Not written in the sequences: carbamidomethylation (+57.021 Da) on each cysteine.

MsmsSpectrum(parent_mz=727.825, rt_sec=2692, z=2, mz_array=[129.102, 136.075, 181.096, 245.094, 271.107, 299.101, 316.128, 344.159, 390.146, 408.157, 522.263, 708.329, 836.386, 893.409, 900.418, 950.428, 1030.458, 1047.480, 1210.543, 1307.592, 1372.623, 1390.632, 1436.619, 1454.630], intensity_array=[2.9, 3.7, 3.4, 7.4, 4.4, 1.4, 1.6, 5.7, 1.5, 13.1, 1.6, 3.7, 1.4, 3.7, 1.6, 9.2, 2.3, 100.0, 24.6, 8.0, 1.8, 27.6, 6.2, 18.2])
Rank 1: M[Oxidation]PYPGGQGEAERF
Est. probability: 99%
Mods: oxidation on M1
Molecular formula: C63H91N17O21S
Intensity explained: 81%
Cleavages seen: 8 of 12
Measured neutral mass: 1453.635 Da
Order not fixed by the main ion series: G8-E9, A10-F13
Fragment annotation: 522.26 -> y4 | 708.33 -> y6 | 836.39 -> y7 | 893.41 -> y8 | 950.43 -> y9 | 1047.48 -> y10 | 1210.54 -> y11 | 1307.59 -> y12 | 245.09 -> b2 | 408.16 -> b3 | 1030.46 -> y10-NH3 | 181.10 -> b2-CH4SO | 344.16 -> b3-CH4SO | 390.15 -> b3-H2O | 1454.63 -> prec | 136.08 -> imm. Y

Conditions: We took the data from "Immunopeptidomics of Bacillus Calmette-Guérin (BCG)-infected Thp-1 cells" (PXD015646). The experiment did not involve protease digestion of the sample. Instrument used: Orbitrap Fusion Lumos.